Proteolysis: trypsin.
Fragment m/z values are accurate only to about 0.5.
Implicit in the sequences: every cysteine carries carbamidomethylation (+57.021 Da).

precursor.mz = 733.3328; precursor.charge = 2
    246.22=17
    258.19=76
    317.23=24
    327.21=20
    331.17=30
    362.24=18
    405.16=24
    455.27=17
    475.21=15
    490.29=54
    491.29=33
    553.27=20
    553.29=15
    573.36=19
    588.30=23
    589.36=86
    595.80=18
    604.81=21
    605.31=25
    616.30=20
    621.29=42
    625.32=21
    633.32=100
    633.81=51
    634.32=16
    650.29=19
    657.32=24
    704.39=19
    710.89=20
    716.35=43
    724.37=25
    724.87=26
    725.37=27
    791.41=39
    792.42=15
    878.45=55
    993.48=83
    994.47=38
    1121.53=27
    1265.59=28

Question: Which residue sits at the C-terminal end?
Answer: That is lysine (K).

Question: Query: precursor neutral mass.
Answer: The expression (m/z − 1.00728) × 2 evaluates to 1464.651 Da.

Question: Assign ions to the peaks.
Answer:
  246.22 y2 +VK
  490.29 y4 +ED
  589.36 y5 +V
  704.39 y6 +D
  791.41 y7 +S
  878.45 y8 +S
  993.48 y9 +D
  1121.53 y10 +Q
  604.81 y11^2 +S
  1265.59 y12 +G
  633.32 y12^2
  258.19 b3 +SIG
  588.30 b6 +SQD
  595.80 y11-H2O^2
  327.21 b4-H2O
  455.27 b5-H2O
  657.32 b7-H2O
  317.23 a4
  724.37 prec-H2O^2
  792.42 y7 M+1
  994.47 y9 M+1

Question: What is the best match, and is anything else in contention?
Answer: SIGSQDSSDVEDVK, 99%

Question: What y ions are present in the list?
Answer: y2, y4, y5, y6, y7, y8, y9, y10, y11 and y12.

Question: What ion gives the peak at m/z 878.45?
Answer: Identity of m/z 878.45: y8 - the last 8 residues (SSDVEDVK), charge 1+.

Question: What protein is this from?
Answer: Stationary phase protein 4 (SPG4, Q04438), residues 60 to 73.

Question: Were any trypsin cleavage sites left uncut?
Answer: Zero.